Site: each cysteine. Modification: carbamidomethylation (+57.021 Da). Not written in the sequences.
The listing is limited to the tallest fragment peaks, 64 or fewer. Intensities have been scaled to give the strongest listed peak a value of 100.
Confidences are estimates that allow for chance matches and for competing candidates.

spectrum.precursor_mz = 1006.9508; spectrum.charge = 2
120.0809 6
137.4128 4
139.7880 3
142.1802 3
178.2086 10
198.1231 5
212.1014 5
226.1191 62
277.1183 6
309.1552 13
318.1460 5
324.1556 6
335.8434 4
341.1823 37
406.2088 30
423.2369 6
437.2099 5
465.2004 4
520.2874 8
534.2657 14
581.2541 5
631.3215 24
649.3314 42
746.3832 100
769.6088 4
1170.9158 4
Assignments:
y3 +PQP	341.1823
y6 +PPN	649.3314
y7 +P	746.3832
b4	465.2004
y2-H2O	226.1191
y3-NH3	324.1556
b3-H2O	318.1460
NP internal	212.1014
FE internal	277.1183
NPP internal	309.1552
NPPP internal	406.2088
PPNPQ internal	534.2657
PPPNPQ internal	631.3215
immonium F	120.0809
Suggested sequence: STFESNTSANNNPPPNPQP (prob. 0.60); none of these (prob. 0.40)
Precursor neutral mass: 2011.887 Da

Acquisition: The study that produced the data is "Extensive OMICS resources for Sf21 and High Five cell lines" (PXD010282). Species listed for the study: Spodoptera frugiperda and Trichoplusia ni. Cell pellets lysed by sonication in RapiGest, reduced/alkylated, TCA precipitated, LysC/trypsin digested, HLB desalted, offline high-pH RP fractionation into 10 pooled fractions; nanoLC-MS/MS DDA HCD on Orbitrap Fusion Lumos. The peptides result from digestion with trypsin. Processing: isotope clusters collapsed and converted to charge 1; other peaks left as measured.